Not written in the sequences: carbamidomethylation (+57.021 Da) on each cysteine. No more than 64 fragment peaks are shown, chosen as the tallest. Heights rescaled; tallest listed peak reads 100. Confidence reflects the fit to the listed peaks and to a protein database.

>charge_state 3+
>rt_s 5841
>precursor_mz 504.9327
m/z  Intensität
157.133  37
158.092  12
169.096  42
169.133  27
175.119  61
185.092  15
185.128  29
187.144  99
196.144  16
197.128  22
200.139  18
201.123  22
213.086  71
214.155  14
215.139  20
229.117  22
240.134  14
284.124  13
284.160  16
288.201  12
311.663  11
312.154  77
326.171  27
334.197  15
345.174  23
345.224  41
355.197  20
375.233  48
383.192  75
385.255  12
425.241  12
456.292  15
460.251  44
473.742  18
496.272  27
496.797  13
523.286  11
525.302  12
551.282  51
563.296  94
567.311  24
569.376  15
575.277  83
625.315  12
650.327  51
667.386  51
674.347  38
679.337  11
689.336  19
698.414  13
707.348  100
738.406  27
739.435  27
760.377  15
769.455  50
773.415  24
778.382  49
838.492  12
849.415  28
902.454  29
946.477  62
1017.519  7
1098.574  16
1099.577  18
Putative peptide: LAPDVAPAAGSGMSLR
Conf.: confident
PTMs: none
Precursor mass error: -0.2 ppm
Intensity explained: 49%
Bonds covered: 11 of 15
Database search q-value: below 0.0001
Measured neutral mass: 1511.776 Da
What each peak is: 707.348: y7 | 563.296: y5 | 312.154: internal PDV | 383.192: internal APDV | 946.477: y10 | 175.119: y1 | 650.327: y6 | 551.282: internal PDVAPA | 778.382: y8 | 375.233: y3 | 157.133: a2 | 185.128: b2 | 849.415: y9 | 496.272: b5 | 567.311: b6 | 345.174: y7-H2O++ | 689.336: y7-H2O | 473.742: y10++ | 1099.577: y12-H2O 13C | 1098.574: y12-H2O | 760.377: y8-H2O | 240.134: internal APA | 284.124: internal APD | 158.092: y1-NH3 | 288.201: y2 | 1017.519: y11
Likely also present: TIAKPVEVVDDAVR (3+, m/z 504.62): 215.139: b2 | 345.224: y3 | 460.251: y4 | 575.277: y5 | 674.347: y6 | 739.435: b7 | 773.415: y7 | 902.454: y8

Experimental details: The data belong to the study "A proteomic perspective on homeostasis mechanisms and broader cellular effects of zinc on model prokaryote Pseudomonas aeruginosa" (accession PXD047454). The sample was prepared from Pseudomonas aeruginosa PAO1. The sample was digested using trypsin. MS/MS acquired on Q Exactive.